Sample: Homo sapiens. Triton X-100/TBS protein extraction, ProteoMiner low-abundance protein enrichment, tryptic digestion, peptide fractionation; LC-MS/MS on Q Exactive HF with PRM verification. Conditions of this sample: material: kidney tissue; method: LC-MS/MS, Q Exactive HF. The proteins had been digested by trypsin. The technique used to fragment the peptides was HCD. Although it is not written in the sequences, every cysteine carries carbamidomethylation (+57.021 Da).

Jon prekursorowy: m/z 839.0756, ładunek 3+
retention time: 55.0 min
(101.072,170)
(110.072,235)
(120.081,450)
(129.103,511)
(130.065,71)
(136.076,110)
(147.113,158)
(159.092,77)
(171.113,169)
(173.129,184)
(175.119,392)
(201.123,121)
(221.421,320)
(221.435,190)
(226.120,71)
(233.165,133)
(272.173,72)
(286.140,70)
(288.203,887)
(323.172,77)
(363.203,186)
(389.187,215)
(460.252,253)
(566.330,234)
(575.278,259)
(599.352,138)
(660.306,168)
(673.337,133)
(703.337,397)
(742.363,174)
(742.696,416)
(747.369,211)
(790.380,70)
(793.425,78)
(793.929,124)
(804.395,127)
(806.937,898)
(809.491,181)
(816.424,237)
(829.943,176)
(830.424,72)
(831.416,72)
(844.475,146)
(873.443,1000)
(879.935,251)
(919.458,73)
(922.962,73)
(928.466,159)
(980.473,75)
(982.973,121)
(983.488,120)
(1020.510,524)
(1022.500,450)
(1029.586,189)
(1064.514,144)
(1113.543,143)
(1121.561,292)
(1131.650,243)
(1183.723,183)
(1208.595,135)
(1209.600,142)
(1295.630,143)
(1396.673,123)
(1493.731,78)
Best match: MKEPSSPPPAPTSSTFGLQDGN[Deamidated]LR
Assignment confidence: 0.99
Molecular formula: C108H171N29O38S | Mass error: -0.4 ppm | Explained intensity: 53% | Measured neutral mass: 2514.205 Da | Residues whose order the peaks leave open: M1-E3, P4-S6, P9-A10, G21-N22
Fragment ions: immonium Q = 101.07, immonium F = 120.08, internal GL = 171.11, y1 = 175.12, internal PTS = 286.14, y2 = 288.20, internal PPPA = 363.20, b3 = 389.19, y4 = 460.25, y5 = 575.28, b6 = 660.31, y6 = 703.34, y14 2+ = 747.37, y7 = 816.42, y16 2+ = 831.42, y8 = 873.44, y17 2+ = 879.94, y18-H2O 2+ = 919.46, y18 2+ = 928.47, y9 = 1020.51, b10 = 1022.50, y10 = 1121.56, y11 = 1208.60, y11 isotope = 1209.60, y12 = 1295.63, y13 = 1396.67, y14 = 1493.73